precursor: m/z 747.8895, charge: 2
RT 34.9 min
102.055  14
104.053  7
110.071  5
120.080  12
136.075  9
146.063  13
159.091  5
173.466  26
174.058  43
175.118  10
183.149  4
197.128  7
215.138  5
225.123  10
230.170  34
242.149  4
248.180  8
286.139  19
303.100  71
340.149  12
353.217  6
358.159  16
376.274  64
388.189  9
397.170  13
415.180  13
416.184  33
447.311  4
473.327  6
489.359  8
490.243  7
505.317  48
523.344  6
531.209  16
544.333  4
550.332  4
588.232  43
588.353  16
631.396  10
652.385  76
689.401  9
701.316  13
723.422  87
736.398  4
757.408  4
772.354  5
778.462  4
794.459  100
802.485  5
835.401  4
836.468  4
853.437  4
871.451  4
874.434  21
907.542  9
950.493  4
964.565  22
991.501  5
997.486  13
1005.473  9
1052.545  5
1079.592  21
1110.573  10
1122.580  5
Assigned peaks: 102.06 imm. E, 104.05 imm. M, 120.08 imm. F, 146.06 a_1, 174.06 b_1, 230.17 whole tag, 242.15 int. GLA, 286.14 int. LDG, 303.10 b_2, 340.15 int. ELD-H2O, 358.16 int. ELD, 376.27 y_1, 388.19 a_3, 415.18 int. ELDG, 416.18 b_3, 505.32 y_2, 531.21 b_4, 588.23 b_5, 652.39 y_3, 701.32 b_6, 723.42 y_4, 772.35 b_7, 794.46 y_5, 907.54 y_6, 964.57 y_7, 1079.59 y_8
First choice: (+42.01)-MELDGLAAFEK(+229.16)
Confidence: 99%
Competing matches: none close
Mass error: +0.4 ppm
Share of listed intensity explained: 74%
Cleavages seen: 10 of 10
Organism: Chaetomium thermophilum
Neutral mass: 1493.764 Da

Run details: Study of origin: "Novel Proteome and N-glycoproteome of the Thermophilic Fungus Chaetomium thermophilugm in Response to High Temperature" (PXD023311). The biological source of the sample is Thermochaetoides thermophila. Experimental condition: strain: CGMCC 3.17990; material: mycelium; medium: CCM medium; time: 3 days growth; temperature: 30, 50 and 55 °C mixed in one TMT set; fraction: 8. Proteins were subjected to digestion with trypsin. The instrument in this experiment was Q Exactive Plus; ions were fragmented by HCD.